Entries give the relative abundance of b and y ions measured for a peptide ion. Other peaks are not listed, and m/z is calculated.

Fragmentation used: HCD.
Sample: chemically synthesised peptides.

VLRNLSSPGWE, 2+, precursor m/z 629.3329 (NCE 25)
148.060 14 [y1]
213.160 3 [b2]
334.140 20 [y2]
369.261 4 [b3]
385.730 1 [b7^2]
391.161 2 [y3]
434.256 2 [b8^2]
462.767 7 [b9^2]
483.304 2 [b4]
488.214 100 [y4]
523.257 1 [y9^2]
555.806 38 [b10^2]
575.246 16 [y5]
579.799 1 [y10^2]
596.388 13 [b5]
662.278 2 [y6]
683.420 21 [b6]
770.452 92 [b7]
775.362 1 [y7]
867.505 1 [b8]
889.405 1 [y8]
924.526 40 [b9]
1045.506 4 [y9]
1110.605 11 [b10]
1158.590 1 [y10]

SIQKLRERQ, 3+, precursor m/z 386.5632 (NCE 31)
147.076 2 [y1]
201.123 4 [b2]
294.664 1 [y4^2]
303.178 3 [y2]
415.254 45 [y6^2]
432.220 2 [y3]
457.277 4 [b4]
479.283 100 [y7^2]
535.825 13 [y8^2]
588.321 1 [y4]
701.405 1 [y5]

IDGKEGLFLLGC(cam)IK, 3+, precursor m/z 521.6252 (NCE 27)
147.113 13 [y1]
229.118 22 [b2]
260.197 5 [y2]
295.670 8 [y5^2]
420.228 4 [y3]
430.729 7 [b8^2]
477.249 55 [y4]
487.271 5 [b9^2]
590.333 58 [y5]
600.299 9 [b6]
639.368 4 [y11^2]
667.879 20 [y12^2]
703.417 27 [y6]
713.383 14 [b7]
725.392 100 [y13^2]
850.486 12 [y7]
860.451 34 [b8]
973.535 15 [b9]
1149.634 7 [y10]